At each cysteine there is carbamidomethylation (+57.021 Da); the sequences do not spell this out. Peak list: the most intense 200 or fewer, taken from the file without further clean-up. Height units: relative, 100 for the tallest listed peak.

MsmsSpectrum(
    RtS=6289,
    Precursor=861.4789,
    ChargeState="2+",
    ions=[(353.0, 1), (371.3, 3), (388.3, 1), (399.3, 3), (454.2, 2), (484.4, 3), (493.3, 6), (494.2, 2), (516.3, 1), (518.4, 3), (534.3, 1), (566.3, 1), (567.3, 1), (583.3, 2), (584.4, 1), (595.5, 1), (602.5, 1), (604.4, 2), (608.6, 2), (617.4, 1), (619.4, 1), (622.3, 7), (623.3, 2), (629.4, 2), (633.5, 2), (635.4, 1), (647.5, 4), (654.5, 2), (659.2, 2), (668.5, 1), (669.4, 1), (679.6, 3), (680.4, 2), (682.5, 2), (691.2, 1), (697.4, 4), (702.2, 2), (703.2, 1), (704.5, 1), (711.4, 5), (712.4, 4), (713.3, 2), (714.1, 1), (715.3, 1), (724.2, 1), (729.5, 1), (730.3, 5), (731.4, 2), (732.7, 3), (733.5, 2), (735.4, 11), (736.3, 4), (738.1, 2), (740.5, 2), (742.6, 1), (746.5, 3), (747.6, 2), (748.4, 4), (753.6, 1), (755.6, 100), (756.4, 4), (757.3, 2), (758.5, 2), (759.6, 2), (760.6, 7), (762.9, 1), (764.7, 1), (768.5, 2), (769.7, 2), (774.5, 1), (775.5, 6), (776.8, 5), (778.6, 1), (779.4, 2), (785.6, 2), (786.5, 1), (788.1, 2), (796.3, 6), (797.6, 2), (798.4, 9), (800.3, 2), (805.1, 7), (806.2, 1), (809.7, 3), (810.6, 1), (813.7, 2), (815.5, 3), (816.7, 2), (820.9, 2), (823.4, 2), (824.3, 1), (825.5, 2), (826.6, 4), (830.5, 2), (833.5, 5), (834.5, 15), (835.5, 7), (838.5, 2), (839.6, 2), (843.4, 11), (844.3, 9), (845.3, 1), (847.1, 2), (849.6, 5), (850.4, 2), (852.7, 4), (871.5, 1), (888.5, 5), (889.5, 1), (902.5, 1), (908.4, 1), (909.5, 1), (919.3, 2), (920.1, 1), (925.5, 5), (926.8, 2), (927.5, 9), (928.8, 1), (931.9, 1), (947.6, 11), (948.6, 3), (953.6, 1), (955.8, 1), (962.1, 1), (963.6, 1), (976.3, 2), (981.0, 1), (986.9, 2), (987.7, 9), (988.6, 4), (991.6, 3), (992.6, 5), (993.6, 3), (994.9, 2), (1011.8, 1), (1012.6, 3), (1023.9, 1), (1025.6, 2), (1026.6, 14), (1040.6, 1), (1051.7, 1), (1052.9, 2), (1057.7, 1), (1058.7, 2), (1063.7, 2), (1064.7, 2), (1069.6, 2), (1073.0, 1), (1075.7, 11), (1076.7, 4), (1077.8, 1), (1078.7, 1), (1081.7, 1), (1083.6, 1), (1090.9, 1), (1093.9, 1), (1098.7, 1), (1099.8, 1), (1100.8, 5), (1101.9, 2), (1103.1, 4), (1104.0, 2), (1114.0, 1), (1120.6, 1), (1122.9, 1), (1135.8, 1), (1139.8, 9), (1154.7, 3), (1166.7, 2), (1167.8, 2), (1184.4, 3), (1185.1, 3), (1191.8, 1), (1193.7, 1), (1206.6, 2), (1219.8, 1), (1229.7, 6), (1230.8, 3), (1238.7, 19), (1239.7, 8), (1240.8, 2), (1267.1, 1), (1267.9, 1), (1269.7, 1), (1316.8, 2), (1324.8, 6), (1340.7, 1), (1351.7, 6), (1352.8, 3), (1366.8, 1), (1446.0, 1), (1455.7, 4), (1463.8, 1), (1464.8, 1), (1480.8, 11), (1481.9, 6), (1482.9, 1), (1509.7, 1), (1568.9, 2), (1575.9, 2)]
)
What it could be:
#1 LKEIYQIVLESQMK, 99%
Chemical formula: C78H132N18O23S
Theoretical neutral mass: 1720.9433 Da
Intensity explained: 29%
Bond coverage: 11 of 13
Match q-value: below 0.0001
Annotated peaks:
- b3, 371.3
- b4, 484.4
- y4, 493.3
- y4 iso1, 494.2
- y5-H2O, 604.4
- y5, 622.3
- y5 iso1, 623.3
- b5, 647.5
- y6, 735.4
- y6 iso1, 736.3
- b6-NH3, 758.5
- b6, 775.5
- y7, 834.5
- y7 iso1, 835.5
- b7, 888.5
- b7 iso1, 889.5
- y8, 947.6
- y8 iso1, 948.6
- b8, 987.7
- b8 iso1, 988.6
- y9, 1075.7
- y9 iso1, 1076.7
- b9, 1100.8
- b9 iso1, 1101.9
- b10, 1229.7
- b10 iso1, 1230.8
- y10, 1238.7
- y10 iso1, 1239.7
- b11, 1316.8
- y11, 1351.7
- y11 iso1, 1352.8
- y12, 1480.8
- y12 iso1, 1481.9
- b13, 1575.9

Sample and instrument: The sample under study is from Staphylococcus aureus subsp. aureus str. Newman. The enzyme used for digestion was trypsin. Method used for fragmentation: CID. The fragment scans are low resolution (about ±0.5 m/z).